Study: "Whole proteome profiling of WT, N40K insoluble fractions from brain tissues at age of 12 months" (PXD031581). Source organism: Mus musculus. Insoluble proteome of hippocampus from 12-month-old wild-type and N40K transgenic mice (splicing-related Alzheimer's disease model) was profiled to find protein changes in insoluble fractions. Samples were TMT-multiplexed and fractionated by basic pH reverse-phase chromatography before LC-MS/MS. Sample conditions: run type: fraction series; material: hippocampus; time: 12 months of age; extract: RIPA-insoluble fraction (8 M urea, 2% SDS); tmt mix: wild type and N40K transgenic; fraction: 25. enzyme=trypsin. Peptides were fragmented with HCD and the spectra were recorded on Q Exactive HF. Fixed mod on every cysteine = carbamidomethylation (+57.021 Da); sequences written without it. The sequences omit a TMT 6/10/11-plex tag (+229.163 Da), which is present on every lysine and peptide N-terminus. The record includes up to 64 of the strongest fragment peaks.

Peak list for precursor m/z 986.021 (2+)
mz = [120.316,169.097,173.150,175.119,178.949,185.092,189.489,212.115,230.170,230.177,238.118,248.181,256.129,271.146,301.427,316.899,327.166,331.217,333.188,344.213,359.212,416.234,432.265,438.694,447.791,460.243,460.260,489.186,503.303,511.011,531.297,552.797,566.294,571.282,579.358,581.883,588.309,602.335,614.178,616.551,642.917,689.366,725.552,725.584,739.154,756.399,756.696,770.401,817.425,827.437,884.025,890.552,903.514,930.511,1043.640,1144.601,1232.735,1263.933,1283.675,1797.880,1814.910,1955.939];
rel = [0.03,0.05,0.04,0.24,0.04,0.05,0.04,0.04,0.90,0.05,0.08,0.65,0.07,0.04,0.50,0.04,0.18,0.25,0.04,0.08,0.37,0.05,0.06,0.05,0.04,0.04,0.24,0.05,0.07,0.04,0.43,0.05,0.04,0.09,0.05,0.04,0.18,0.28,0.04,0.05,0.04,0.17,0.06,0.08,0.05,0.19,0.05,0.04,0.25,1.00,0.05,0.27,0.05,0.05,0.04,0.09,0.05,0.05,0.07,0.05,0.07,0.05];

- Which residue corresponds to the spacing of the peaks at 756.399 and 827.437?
  gap=71.038; residue=alanine (A); residue mass=71.037

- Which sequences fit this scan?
  Q[Deamidated]TAASAGLVDAPAPSAASR (confidence 0.99)

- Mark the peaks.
  827.437 y9+
230.170 tag ion
531.297 b3+
359.212 b1+
602.335 b4+
331.217 a1+
817.425 b7+
460.260 b2+
175.119 y1+
756.399 y8+
327.166 internal APSA
588.309 y6+
689.366 b5+
1144.601 b10+
571.282 y6-NH3+
238.118 internal APS-H2O
503.303 a3+
256.129 internal APS
432.265 a2+
185.092 internal PS
930.511 b8+
169.097 internal AP
333.188 y3+

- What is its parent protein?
  Synapsin-2 (Syn2, Q64332), residues 94 to 112.

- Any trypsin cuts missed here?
  There are none.

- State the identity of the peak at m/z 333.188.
  The peak at m/z 333.188 is y3+: the last 3 residues (ASR), charge 1+.